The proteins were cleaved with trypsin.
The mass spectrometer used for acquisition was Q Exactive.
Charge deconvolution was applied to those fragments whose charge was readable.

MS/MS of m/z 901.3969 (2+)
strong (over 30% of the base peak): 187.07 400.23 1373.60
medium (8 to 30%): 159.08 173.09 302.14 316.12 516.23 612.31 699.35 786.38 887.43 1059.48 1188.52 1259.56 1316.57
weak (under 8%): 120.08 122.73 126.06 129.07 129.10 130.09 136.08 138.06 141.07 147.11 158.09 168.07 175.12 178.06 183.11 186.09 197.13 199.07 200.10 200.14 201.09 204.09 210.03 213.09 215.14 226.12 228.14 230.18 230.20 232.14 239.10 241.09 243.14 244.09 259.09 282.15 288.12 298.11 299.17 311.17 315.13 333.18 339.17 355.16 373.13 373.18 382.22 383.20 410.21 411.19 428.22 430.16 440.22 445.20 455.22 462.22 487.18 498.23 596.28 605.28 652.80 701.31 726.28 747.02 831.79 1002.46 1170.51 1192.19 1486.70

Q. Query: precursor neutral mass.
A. A neutral mass of 1800.779 Da follows from (m/z − 1.00728) × 2.

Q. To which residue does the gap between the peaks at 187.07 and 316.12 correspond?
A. Subtraction gives 129.05, which matches the residue mass of glutamate (E) (129.04).

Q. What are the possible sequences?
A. {"GEELGGAEGDTSSPDPAGR": "99%"}

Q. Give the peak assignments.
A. 175.12 y1 | 232.14 y2 | 400.23 y4 | 612.31 y6 | 699.35 y7 | 786.38 y8 | 887.43 y9 | 1002.46 y10 | 1059.48 y11 | 1188.52 y12 | 1259.56 y13 | 1316.57 y14 | 1373.60 y15 | 1486.70 y16 | 187.07 b2 | 316.12 b3 | 158.09 y1-NH3 | 383.20 y4-NH3 | 498.23 y5-NH3 | 1170.51 y12-H2O | 298.11 b3-H2O | 411.19 b4-H2O | 596.28 b7-H2O | 159.08 a2 | 288.12 a3 | 129.07 internal-GA | 173.09 internal-AE-CO | 186.09 internal-GGA | 201.09 internal-AE | 213.09 internal-PD | 215.14 internal-EL-CO | 226.12 internal-PAG | 228.14 internal-LGG | 241.09 internal-EE-H2O | 243.14 internal-EL | 259.09 internal-EE | 299.17 internal-LGGA | 315.13 internal-GGAE | 373.18 internal-TSSP

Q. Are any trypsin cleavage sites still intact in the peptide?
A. There are none.

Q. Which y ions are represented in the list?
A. y1, y2, y4, y6, y7, y8, y9, y10, y11, y12, y13, y14, y15 and y16.

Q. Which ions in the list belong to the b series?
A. b2 and b3.

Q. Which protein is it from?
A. Capping protein, Arp2/3 and myosin-I linker protein 2 (CARMIL2, Q6F5E8), residues 1145 to 1163.